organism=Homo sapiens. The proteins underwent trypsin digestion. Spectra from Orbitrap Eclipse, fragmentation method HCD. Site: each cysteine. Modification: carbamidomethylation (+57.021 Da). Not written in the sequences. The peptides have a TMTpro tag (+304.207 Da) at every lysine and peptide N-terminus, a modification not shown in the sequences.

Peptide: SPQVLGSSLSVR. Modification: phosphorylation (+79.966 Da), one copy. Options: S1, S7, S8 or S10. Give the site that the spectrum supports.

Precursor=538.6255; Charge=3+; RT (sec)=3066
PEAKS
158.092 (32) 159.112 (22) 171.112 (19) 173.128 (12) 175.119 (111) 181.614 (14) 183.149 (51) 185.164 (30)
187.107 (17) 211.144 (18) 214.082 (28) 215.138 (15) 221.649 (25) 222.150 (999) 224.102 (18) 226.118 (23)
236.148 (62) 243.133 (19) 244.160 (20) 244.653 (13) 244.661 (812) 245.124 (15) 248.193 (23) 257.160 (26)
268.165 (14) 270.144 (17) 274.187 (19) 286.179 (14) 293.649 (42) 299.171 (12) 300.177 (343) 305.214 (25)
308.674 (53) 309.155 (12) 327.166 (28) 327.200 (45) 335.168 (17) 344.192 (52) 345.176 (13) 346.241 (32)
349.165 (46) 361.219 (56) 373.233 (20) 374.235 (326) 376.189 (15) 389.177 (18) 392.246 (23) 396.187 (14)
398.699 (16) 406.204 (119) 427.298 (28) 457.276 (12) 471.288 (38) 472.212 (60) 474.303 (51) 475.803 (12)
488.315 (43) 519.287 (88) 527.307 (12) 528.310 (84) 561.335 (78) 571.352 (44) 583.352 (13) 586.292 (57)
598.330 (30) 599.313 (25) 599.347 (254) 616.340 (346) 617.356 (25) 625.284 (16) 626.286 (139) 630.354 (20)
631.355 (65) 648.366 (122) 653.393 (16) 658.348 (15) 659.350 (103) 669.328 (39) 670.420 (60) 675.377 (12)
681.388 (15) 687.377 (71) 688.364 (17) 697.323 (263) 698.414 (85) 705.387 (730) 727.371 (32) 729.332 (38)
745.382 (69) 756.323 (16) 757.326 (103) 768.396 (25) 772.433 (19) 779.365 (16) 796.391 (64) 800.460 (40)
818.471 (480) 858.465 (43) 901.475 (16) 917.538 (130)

Localized to S1: S(+79.97)PQVLGSSLSVR. ion(s): b(3) at 697.323, y(7) at 705.387 and y(8) at 818.471 | fits: S1 | does not fit: S7. Compatible with b(3) at 697.323, y(7) at 705.387 and y(8) at 818.471: S1. Not compatible: S8. b(3) at 697.323, y(7) at 705.387 and y(8) at 818.471 will fit S1 but will not fit S10.

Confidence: 0.99
Labelled peaks: 175.12 y(1), 274.19 y(2), 361.22 y(3), 474.30 y(4), 561.34 y(5), 648.37 y(6), 705.39 y(7), 818.47 y(8), 917.54 y(9), 472.21 b(1), 697.32 b(3), 796.39 b(4), 158.09 y(1)-NH3, 257.16 y(2)-NH3, 344.19 y(3)-NH3, 457.28 y(4)-NH3, 630.35 y(6)-H2O, 687.38 y(7)-H2O, 688.36 y(7)-NH3, 800.46 y(8)-H2O, 471.29 b(2)-H3PO4, 599.35 b(3)-H3PO4, 698.41 b(4)-H3PO4, 779.37 b(4)-NH3, 669.33 a(3), 768.40 a(4), 345.18 LGSS internal, 305.21 tag ion